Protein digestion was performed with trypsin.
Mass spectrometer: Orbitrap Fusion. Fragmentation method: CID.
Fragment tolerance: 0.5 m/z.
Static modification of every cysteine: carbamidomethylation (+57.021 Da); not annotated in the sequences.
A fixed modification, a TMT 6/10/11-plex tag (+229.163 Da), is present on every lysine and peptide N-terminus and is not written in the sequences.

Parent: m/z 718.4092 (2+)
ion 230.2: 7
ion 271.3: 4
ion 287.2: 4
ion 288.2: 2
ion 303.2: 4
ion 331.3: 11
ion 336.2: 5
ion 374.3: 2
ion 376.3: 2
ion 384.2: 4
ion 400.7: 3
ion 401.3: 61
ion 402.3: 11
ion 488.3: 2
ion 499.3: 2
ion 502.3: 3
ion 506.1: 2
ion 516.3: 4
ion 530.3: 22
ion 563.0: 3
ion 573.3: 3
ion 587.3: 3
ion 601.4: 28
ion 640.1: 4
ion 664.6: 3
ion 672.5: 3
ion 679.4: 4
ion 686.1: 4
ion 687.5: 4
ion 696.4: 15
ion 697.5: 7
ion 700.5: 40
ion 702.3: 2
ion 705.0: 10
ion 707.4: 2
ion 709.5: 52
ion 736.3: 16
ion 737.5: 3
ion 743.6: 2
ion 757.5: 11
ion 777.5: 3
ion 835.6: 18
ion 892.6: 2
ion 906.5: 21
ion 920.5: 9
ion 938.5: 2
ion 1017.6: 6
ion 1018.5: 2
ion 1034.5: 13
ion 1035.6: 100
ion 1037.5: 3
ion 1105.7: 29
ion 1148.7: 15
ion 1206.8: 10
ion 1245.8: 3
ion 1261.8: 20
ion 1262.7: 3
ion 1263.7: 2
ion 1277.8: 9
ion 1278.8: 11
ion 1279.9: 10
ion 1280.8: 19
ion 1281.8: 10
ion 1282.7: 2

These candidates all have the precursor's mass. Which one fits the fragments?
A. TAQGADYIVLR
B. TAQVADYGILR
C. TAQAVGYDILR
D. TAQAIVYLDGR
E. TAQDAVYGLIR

TAQAVGYDILR (C). The counts of b and y ions that match are 10 for A, 13 for B, 18 for C, 9 for D and 11 for E.

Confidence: 99%
Peak annotations: 288.2: y2; 401.3: y3; 516.3: y4; 679.4: y5; 736.3: y6; 835.6: y7; 906.5: y8; 1034.5: y9; 1105.7: y10; 331.3: b1; 402.3: b2; 530.3: b3; 601.4: b4; 700.5: b5; 757.5: b6; 920.5: b7; 1035.6: b8; 1148.7: b9; 1261.8: b10; 303.2: a1; 374.3: a2; 672.5: a5; 892.6: a7; 709.5: parent-H2O 2+; 737.5: y6 iso1; 1262.7: b10 iso1